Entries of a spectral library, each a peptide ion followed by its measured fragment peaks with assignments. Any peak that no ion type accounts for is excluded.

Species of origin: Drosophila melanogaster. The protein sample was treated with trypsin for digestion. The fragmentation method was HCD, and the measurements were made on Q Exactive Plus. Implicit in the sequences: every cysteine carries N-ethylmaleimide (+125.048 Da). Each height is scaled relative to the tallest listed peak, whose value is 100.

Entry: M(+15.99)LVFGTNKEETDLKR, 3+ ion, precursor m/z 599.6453
-----
(158.092,2) y1-NH3+
(175.119,17) y1+
(197.129,6) b2-CH4SO+
(233.132,50) a2+
(261.127,36) b2+
(296.197,8) b3-CH4SO+
(332.201,3) a3+
(360.195,33) b3+
(416.298,9) y3+
(509.779,3) y8++
(531.325,4) y4+
(566.801,3) y9++
(578.313,20) parent-CH4SO+++
(617.325,6) y10++
(632.372,7) y5+
(636.831,5) y11-H2O++
(645.836,27) y11++
(710.367,13) y12-H2O++
(710.860,9) y12-NH3++
(719.371,100) y12++
(759.898,6) y13-H2O++
(760.395,6) y13-NH3++
(761.415,11) y6+
(768.904,68) y13++
(825.444,7) y14++
(890.457,15) y7+
(1018.551,6) y8+
(1132.603,2) y9+
(1290.667,3) y11+
-----
Conf.: 99%

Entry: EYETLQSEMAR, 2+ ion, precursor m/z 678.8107
-----
(101.071,12) imm Q
(102.055,47) a1+
(136.076,24) imm Y
(175.119,29) y1+
(246.156,14) y2+
(265.118,71) a2+
(275.103,33) b2-H2O+
(293.113,27) b2+
(377.198,17) y3+
(404.145,20) b3-H2O+
(505.193,25) b4-H2O+
(506.240,16) y4+
(593.272,84) y5+
(704.302,22) y6-NH3+
(721.330,100) y6+
(834.415,50) y7+
(935.461,65) y8+
(1064.503,43) y9+
-----
Conf.: 99%